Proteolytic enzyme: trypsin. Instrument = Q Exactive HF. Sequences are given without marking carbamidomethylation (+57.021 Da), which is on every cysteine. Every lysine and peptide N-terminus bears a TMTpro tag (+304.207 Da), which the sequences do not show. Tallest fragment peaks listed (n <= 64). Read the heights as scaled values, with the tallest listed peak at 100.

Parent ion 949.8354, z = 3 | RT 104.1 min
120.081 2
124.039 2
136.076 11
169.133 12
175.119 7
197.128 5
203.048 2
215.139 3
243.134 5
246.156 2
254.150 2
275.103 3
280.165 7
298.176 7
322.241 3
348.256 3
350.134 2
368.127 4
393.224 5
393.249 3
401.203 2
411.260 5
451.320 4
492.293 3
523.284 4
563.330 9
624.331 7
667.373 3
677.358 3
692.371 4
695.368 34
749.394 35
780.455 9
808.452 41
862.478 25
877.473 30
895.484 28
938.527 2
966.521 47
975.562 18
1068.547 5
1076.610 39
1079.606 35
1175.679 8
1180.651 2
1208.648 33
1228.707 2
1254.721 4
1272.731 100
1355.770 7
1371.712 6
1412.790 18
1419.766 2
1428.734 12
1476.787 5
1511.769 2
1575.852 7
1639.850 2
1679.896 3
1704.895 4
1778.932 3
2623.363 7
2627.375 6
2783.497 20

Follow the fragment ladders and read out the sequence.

At charge 3+, a precursor m/z of 949.8354 gives a neutral mass of 2846.484 Da.

Reading the y ions from the C-terminus, with water plus a proton (19.018) as the start:
y1 175.119: +156.101 = R
y2 246.156: +71.037 = A
y3 393.224: +147.068 = F
y4 492.293: +99.069 = V
y5 563.330: +71.037 = A
y6 692.371: +129.041 = E
y7 749.394: +57.023 = G
y8 862.478: +113.084 = L/I
y9 975.562: +113.084 = L/I
y10 1076.610: +101.048 = T
y11 1175.679: +99.069 = V
y12 1272.731: +97.052 = P
y13 1419.766: +147.035 = M(+15.99)
y14 1476.787: +57.021 = G
y15 1639.850: +163.063 = Y
Gap between the last y ion and the whole peptide (MH+): 1207.64 = an unread stretch

The b series goes from the N-terminus, and its starting value is a proton (1.007):
b? 523.284: +522.277 = a gap consistent with A + M(+15.99), or M + S, after taking off the terminal +304.21
b? 624.331: +101.047 = T
b? 695.368: +71.037 = A
b? 808.452: +113.084 = L/I
b? 895.484: +87.032 = S
b? 966.521: +71.037 = A
b? 1079.606: +113.085 = L/I
b? 1208.648: +129.042 = E
b? 1371.712: +163.064 = Y
b? 1428.734: +57.022 = G

What the steps support is (522.277 Da)TALSALEYGM[Oxidation]PVTLLGEAVFAR; they leave the rest open. L stands for leucine or isoleucine, which have the same mass.

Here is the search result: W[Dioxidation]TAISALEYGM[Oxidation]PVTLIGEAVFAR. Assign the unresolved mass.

[TMTpro]-W[Dioxidation] weighs 522.276, for the gap of 522.277.
The peptide's calculated mass is 2846.485 Da.

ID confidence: probable
Assignments:
120.081	imm F
136.076	imm Y
169.133	int PV-CO
175.119	y1
197.128	int PV
215.139	int TL
243.134	int LE
246.156	y2
280.165	int PVT-H2O
298.176	int PVT
350.134	int EYG
368.127	int YGM[Oxidation]
393.224	y3
401.203	int SALE
411.260	int PVTL
492.293	y4
523.284	b1
563.330	y5
624.331	b2
667.373	a3
677.358	b3-H2O
692.371	y6
695.368	b3
749.394	y7
780.455	a4
808.452	b4
862.478	y8
877.473	b5-H2O
895.484	b5
938.527	a6
966.521	b6
975.562	y9
1068.547	y20-NH3^2+
1076.610	y10
1079.606	b7
1175.679	y11
1180.651	a8
1208.648	b8
1254.721	y12-H2O
1272.731	y12
1355.770	y13-CH4SO
1371.712	b9
1412.790	y14-CH4SO
1419.766	y13
1428.734	b10
1476.787	y14
1511.769	b11-CH4SO
1575.852	y15-CH4SO
1639.850	y15
1704.895	y16-CH4SO